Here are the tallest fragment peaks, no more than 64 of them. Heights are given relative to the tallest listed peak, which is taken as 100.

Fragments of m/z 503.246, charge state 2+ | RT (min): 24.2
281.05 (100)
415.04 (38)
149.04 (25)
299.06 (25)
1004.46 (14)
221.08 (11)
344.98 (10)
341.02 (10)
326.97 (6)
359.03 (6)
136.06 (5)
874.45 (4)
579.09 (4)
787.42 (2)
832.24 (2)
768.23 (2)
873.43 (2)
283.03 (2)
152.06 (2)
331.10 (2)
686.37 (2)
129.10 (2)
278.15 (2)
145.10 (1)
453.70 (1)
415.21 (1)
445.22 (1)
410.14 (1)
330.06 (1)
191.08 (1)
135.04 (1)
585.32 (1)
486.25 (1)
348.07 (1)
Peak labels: y2 +KM (278.15) | y3 +H (415.21) | y4 +A (486.25) | y5 +V (585.32) | y6 +T (686.37) | y7 +T (787.42) | y8 +S (874.45) | a2 (191.08)
What it could be:
1. MSTTVAHKM - 90%
Calculated monoisotopic mass: 1004.4783 Da | Backbone bonds with an ion: 7 of 8 | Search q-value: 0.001 | Protein match: Serine incorporator 5 (SERINC5, Q86VE9) | Neutral mass: 1004.477 Da | Order not fixed by the main ion series: K8-M9

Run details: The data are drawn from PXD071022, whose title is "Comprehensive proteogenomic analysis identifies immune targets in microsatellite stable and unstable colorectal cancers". Derived from Homo sapiens. No protease was added before measurement. Mass spectrometer: Orbitrap Ascend.